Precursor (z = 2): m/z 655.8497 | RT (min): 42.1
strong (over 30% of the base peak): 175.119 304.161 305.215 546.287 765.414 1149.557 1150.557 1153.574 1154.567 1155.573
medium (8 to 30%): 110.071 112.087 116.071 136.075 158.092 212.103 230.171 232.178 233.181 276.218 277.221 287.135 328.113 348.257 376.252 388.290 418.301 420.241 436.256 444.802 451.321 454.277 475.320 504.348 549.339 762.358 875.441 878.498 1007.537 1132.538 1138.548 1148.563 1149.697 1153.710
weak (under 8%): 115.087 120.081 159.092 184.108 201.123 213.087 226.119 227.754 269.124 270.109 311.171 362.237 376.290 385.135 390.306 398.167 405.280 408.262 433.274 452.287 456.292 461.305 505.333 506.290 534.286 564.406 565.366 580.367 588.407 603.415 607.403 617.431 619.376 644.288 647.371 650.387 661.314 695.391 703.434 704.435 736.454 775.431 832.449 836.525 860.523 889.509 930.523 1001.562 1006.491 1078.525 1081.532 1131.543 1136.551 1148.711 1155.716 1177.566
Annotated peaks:
y1	175.119
y2	304.161
y4	546.287
y5	661.314
y6	762.358
y7	875.441
b1	436.256
b2	549.339
b3	650.387
b4	765.414
b5	878.498
b6	1007.537
y1-NH3	158.092
y2-NH3	287.135
y5-NH3	644.288
a1	408.262
Imm-R-NH3	112.087
tag ion	305.215
Candidate: [+304.2071]-MITDLEER - 99%
Modified residues: a TMTpro tag on the N-terminus | Error: -1.8 ppm | Matched intensity: 34% | Bond coverage: 7 of 7 | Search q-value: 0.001 | Source protein: Myosin-9 (MYH9, P35579) | Species: Homo sapiens | Observed mass: 1309.685 Da | Cleavage: one end was not made by the enzyme

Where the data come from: The analysed material came from Homo sapiens. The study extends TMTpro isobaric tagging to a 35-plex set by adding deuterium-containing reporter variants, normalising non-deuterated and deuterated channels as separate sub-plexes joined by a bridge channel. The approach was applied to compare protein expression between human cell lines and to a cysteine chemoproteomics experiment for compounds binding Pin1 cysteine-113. The sample: material: cells. The peptides result from digestion with trypsin. The experiment used HCD for fragmentation.